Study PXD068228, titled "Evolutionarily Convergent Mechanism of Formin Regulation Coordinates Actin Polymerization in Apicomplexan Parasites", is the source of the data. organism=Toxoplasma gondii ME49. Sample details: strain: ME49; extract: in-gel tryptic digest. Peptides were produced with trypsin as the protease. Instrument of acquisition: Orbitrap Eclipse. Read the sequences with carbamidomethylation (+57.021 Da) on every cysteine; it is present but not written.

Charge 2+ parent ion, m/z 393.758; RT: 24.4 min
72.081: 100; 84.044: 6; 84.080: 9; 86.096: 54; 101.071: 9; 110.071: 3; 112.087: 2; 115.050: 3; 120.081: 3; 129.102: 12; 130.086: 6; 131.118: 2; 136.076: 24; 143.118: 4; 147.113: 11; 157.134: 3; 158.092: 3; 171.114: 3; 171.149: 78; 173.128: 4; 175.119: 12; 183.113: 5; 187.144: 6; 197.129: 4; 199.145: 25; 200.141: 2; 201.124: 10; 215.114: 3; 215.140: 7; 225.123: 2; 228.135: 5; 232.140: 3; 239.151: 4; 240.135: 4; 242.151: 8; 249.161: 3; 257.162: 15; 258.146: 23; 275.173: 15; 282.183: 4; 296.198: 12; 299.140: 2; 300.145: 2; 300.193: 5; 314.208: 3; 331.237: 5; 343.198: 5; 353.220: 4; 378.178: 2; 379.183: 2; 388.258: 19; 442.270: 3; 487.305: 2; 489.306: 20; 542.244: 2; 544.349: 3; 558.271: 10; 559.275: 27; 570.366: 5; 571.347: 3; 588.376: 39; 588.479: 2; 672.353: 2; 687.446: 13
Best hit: VVVTLQK (99%)
Elemental formula: C36H67N9O10
Calculated monoisotopic mass: 785.5011 Da
Cleavages seen: 6 of 6
Order taken from the database: none
Fragment ions:
72.081: 100 <Imm-V>; 84.044: 6 <Imm-Q-NH3>; 84.080: 9 <Imm-K-NH3>; 86.096: 54 <Imm-L/I>; 101.071: 9 <Imm-Q>; 110.071: 3 <unassigned>; 112.087: 2 <unassigned>; 115.050: 3 <unassigned>; 120.081: 3 <unassigned>; 129.102: 12 <y1-H2O>; 130.086: 6 <y1-NH3>; 131.118: 2 <unassigned>; 136.076: 24 <unassigned>; 143.118: 4 <unassigned>; 147.113: 11 <y1>; 157.134: 3 <unassigned>; 158.092: 3 <unassigned>; 171.114: 3 <unassigned>; 171.149: 78 <a2>; 173.128: 4 <int. VT-CO>; 175.119: 12 <unassigned>; 183.113: 5 <int. VT-H2O>; 187.144: 6 <int. TL-CO>; 197.129: 4 <int. TL-H2O>; 199.145: 25 <b2>; 200.141: 2 <unassigned>; 201.124: 10 <int. VT>; 215.114: 3 <unassigned>; 215.140: 7 <int. TL>; 225.123: 2 <unassigned>; 228.135: 5 <unassigned>; 232.140: 3 <unassigned>; 239.151: 4 <unassigned>; 240.135: 4 <unassigned>; 242.151: 8 <int. LQ>; 249.161: 3 <unassigned>; 257.162: 15 <y2-H2O>; 258.146: 23 <y2-NH3>; 275.173: 15 <y2>; 282.183: 4 <int. VVT-H2O>; 296.198: 12 <int. VTL-H2O>; 299.140: 2 <unassigned>; 300.145: 2 <unassigned>; 300.193: 5 <int. VVT>; 314.208: 3 <int. VTL>; 331.237: 5 <unassigned>; 343.198: 5 <int. TLQ>; 353.220: 4 <unassigned>; 378.178: 2 <unassigned>; 379.183: 2 <unassigned>; 388.258: 19 <y3>; 442.270: 3 <int. VTLQ>; 487.305: 2 <unassigned>; 489.306: 20 <y4>; 542.244: 2 <unassigned>; 544.349: 3 <unassigned>; 558.271: 10 <unassigned>; 559.275: 27 <unassigned>; 570.366: 5 <y5-H2O>; 571.347: 3 <y5-NH3>; 588.376: 39 <y5>; 588.479: 2 <unassigned>; 672.353: 2 <unassigned>; 687.446: 13 <y6>